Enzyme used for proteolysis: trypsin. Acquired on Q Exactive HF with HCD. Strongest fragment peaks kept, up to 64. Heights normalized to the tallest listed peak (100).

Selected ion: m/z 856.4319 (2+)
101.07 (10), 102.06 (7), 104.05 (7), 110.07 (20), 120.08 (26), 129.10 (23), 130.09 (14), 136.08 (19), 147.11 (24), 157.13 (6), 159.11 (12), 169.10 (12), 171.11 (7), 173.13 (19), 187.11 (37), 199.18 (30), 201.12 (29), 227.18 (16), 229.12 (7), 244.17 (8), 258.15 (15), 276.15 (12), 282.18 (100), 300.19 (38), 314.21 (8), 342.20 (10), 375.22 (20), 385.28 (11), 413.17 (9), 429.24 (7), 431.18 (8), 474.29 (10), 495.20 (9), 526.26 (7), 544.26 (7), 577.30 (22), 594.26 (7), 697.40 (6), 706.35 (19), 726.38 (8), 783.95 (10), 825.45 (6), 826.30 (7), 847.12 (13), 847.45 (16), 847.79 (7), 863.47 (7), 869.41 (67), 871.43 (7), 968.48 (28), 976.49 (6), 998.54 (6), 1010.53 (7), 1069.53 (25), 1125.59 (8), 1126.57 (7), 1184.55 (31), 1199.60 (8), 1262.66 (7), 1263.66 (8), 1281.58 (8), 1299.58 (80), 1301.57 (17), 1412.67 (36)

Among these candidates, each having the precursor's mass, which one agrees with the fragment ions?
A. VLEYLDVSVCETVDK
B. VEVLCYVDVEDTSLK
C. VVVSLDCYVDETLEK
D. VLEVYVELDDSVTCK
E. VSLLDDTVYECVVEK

The peptide is VSLLDDTVYECVVEK (E). Per candidate, the matched b and y ions number 2 for A, 2 for B, 2 for C, 2 for D and 14 for E.

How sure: 0.99
Peak assignments: 147.11 -> y1, 276.15 -> y2, 375.22 -> y3, 474.29 -> y4, 577.30 -> y5, 706.35 -> y6, 869.41 -> y7, 968.48 -> y8, 1069.53 -> y9, 1184.55 -> y10, 1299.58 -> y11, 1412.67 -> y12, 187.11 -> b2, 300.19 -> b3, 129.10 -> y1-H2O, 130.09 -> y1-NH3, 258.15 -> y2-H2O, 526.26 -> y9-H2O^2+, 1281.58 -> y11-H2O, 169.10 -> b2-H2O, 282.18 -> b3-H2O, 825.45 -> b8-H2O, 159.11 -> a2, 173.13 -> internal SL-CO, 199.18 -> internal LL-CO, 201.12 -> internal SL, 227.18 -> internal LL, 229.12 -> internal LD, 314.21 -> internal SLL, 342.20 -> internal LLD, 429.24 -> internal SLLD, 495.20 -> internal VYEC, 102.06 -> immonium E, 136.08 -> immonium Y